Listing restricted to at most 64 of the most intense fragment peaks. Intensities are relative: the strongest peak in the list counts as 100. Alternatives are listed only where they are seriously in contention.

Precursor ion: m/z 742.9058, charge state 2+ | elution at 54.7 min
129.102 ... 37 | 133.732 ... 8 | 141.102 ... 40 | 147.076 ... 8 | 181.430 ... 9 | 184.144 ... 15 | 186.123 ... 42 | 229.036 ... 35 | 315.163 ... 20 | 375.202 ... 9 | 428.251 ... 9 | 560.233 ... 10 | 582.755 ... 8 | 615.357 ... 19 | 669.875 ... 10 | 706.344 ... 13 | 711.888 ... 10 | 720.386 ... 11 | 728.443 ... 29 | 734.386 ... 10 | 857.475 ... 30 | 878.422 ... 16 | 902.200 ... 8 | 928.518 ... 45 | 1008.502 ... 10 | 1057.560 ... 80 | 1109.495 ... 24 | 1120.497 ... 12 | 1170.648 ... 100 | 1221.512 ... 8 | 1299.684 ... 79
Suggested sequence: [Carbamidomethyl]-KEIEAEIQALRQ [moderate, 70%]; K[Carbamidomethyl]EIEAEIQALRQ [very low, 15%]
The site of the modification is ambiguous.
Protein: Neurofilament medium polypeptide (NEFM, P07197)
Residues: 127-138
What each peak is for the first candidate: 147.08 -> y1, 186.12 -> b1, 315.16 -> b2, 428.25 -> b3, 615.36 -> y5, 669.88 -> b11²⁺, 728.44 -> y6, 734.39 -> prec-NH3²⁺, 857.48 -> y7, 928.52 -> y8, 1057.56 -> y9, 1170.65 -> y10, 1299.68 -> y11

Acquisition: Biological source: Homo sapiens. The sample: material: frontal cortex; clinical group: Alzheimer's disease. Protein cleavage by Lys-N. Spectra from Orbitrap Eclipse, fragmentation method HCD.